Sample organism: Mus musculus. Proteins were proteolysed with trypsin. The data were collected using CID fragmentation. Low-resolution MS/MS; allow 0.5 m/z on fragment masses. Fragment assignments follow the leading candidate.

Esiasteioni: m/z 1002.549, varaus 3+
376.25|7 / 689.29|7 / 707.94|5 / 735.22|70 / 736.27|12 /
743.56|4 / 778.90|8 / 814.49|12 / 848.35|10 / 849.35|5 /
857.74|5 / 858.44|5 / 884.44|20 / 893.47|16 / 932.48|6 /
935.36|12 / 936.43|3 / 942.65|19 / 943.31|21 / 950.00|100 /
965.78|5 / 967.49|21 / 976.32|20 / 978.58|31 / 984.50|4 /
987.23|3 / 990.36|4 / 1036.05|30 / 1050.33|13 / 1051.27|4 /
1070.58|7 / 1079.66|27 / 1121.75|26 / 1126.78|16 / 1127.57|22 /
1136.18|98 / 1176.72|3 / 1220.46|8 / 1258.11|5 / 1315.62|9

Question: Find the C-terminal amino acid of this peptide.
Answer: It is lysine (K).

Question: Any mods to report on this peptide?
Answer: Reportable modification: yes; a TMT 6/10/11-plex tag on the N-terminus and a TMT 6/10/11-plex tag on K24.

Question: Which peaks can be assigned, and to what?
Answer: 1136.18 b20^2, 735.22 y4, 978.58 b17^2, 1036.05 b18^2, 1079.66 b19^2, 1127.57 b20-NH3^2 or b20-H2O^2, 967.49 y17^2, 943.31 b16^2, 884.44 b15-H2O^2, 976.32 b6, 893.47 b15^2 or y16-H2O^2, 1050.33 y7, 935.36 y6, 736.27 y4 13C, 814.49 b13^2, 848.35 y5, 1315.62 b9 or b23^2, 1220.46 y9, 778.90 b12^2, 1070.58 b19-H2O^2, 376.25 y1, 857.74 b14^2, 1258.11 b22^2, 707.94 b10^2, 849.35 y5 13C, 743.56 b11^2, 1051.27 y7 13C, 936.43 y6 13C

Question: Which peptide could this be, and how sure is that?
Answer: {"[TMT6plex]-RNEFLSPELVAAASAVADSLPFDK[TMT6plex]": "99%"}

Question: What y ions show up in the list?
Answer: y1, y4, y5, y6, y7, y9 and y17.

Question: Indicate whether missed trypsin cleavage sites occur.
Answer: No cut occurred after R1, so the count is 1.

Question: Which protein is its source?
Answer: Small ribosomal subunit protein mS31 (Mrps31, Q61733), residues 136 to 159.